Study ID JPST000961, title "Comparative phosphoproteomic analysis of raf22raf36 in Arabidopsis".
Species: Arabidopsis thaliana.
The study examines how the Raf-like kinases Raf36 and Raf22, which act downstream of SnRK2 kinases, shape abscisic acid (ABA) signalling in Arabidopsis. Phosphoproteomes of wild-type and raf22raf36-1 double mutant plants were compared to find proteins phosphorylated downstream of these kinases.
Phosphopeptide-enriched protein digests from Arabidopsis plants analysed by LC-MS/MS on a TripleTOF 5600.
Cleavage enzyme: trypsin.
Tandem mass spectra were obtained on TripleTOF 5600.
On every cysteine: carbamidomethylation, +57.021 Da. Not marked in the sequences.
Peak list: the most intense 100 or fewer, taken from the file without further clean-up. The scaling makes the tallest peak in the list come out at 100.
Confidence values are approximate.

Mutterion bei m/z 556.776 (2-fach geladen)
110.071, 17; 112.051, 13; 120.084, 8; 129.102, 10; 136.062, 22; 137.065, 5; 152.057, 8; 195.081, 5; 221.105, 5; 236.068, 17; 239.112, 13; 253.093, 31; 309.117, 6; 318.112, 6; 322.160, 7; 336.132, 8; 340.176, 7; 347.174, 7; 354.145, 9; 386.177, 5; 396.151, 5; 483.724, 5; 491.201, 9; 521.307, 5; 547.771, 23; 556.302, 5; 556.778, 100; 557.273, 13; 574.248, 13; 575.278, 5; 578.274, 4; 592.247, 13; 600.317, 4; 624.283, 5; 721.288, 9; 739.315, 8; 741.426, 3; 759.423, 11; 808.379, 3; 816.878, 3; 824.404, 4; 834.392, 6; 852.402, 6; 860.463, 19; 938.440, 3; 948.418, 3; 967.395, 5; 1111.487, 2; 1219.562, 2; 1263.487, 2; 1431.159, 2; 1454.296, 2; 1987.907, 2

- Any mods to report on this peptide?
  No.

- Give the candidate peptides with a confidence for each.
  DHTHTFINK [99%]

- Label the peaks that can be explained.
    110.07 imm. H
  120.08 imm. F
  129.10 y(1)-H2O
  221.11 HT-H2O internal
  239.11 HT internal
  253.09 b(2)
  336.13 b(3)-H2O
  354.15 b(3)
  483.72 b(8)^2+
  491.20 b(4)
  521.31 y(4)
  547.77 precursor-H2O^2+
  556.78 precursor^2+
  592.25 b(5)
  739.32 b(6)
  759.42 y(6)
  824.40 a(7)
  834.39 b(7)-H2O
  852.40 b(7)
  860.46 y(7)

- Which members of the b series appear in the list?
  b2, b3, b4, b5, b6, b7 and b8.

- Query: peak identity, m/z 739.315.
  m/z 739.315 is b(6): the first 6 residues (DHTHTF), charge 1+.

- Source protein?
  Zeta-carotene desaturase, chloroplastic/chromoplastic (ZDS1, Q38893), residues 137 to 145; the same sequence is also encoded elsewhere (other genes: 1).

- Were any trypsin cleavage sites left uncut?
  There are none.